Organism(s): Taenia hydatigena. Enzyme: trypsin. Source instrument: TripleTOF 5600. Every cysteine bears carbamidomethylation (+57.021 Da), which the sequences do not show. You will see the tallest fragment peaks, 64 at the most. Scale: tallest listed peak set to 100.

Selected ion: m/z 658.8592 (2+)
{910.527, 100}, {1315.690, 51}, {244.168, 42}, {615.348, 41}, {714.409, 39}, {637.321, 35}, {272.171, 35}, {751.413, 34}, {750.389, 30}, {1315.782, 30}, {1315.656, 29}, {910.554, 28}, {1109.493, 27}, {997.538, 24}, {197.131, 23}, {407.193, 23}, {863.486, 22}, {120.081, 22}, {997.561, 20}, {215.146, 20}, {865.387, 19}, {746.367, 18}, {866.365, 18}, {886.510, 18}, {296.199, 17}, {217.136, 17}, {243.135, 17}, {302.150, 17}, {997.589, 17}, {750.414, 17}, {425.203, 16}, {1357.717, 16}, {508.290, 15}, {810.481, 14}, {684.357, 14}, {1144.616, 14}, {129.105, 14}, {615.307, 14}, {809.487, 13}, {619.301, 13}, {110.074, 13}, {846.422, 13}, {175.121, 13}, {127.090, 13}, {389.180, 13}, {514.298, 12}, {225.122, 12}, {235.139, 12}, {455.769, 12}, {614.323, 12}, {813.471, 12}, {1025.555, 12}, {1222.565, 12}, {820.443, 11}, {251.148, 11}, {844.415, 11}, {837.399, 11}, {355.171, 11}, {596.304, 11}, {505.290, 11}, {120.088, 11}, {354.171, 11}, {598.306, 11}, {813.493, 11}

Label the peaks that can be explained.
| m/z | ion |
|---|---|
| 120.081 | imm. F |
| 175.121 | y1 |
| 272.171 | y2 |
| 302.150 | b3-H2O |
| 389.180 | b4-H2O |
| 407.193 | b4 |
| 455.769 | y8^2+ |
| 514.298 | y4 |
| 615.348 | y5 |
| 714.409 | y6 |
| 813.493 | y7 |
| 910.527 | y8 |
| 997.561 | y9 |
| 1144.616 | y10 |

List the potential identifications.
ATFSPVVTLEPR (secure)

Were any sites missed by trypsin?
No, none.

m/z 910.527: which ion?
The signal at m/z 910.527 corresponds to y8, namely the last 8 residues (PVVTLEPR), charge 1+.